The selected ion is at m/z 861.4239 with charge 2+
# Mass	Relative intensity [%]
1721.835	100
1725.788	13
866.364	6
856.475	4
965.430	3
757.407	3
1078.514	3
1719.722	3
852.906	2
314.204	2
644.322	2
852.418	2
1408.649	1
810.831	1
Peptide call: LK(lac)SDGALVDC(cam)GTSAQK, probability 0.40
Measured neutral mass: 1720.833 Da
Peak labels:
b2 314.20
b6 644.32
b7 757.41
p-H2O²⁺ 852.42
p-NH3²⁺ 852.91
b8 856.48
y8 866.36
y9 965.43
y10 1078.51
p 1721.84

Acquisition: Biological source: Mus musculus. The sample: material: kidney. Enzymatic digestion was performed using trypsin. Tandem mass spectra were obtained on timsTOF Pro. Fragment m/z values are singly charged equivalents where a charge could be assigned, and as recorded otherwise.